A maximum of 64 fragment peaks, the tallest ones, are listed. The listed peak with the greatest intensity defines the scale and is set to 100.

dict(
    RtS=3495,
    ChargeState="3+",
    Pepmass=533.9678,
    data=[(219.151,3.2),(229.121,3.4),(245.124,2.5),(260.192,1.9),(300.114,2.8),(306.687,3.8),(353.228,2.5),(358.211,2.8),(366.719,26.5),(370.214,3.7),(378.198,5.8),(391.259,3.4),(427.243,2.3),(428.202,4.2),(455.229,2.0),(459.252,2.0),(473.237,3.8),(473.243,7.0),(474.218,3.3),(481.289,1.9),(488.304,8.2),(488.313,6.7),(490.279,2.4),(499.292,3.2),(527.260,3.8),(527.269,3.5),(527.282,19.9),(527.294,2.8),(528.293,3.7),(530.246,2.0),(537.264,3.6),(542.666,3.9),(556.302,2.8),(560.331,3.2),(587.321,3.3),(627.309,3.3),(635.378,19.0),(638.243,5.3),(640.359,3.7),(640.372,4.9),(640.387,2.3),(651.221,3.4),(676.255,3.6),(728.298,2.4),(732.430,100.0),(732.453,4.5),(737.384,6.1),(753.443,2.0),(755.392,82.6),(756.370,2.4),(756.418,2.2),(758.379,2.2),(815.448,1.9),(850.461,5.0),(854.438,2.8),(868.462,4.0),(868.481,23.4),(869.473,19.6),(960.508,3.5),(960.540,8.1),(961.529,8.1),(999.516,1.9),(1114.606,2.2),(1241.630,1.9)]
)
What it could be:
* KPSDVLDLPFVELK	0.99
Mods: none
Mass error: -6.5 ppm
Backbone bonds with an ion: 7 of 13
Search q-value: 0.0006
Protein: Uncharacterized protein (NEF87_003044, A0ABY6HW21)
Assigned peaks:
732.430: y_6
755.392: b_7
366.719: y_6++
868.481: b_8
527.282: b_5
635.378: y_5
488.304: y_4
960.540: y_8
737.384: b_7-H2O
378.198: b_7++
850.461: b_8-H2O
640.372: b_6
473.237: internal-DLPF
528.293: precursor-NH3+++
358.211: y_6-NH3++
260.192: y_2

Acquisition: This sample is of Candidatus Lokiarchaeum ossiferum origin. Conditions of this sample: material: formaldehyde-crosslinked cell lysate; treatment: IgG beads (control); extract: immunoprecipitation, on-bead digest. Digest: trypsin. For these measurements the instrument was timsTOF HT.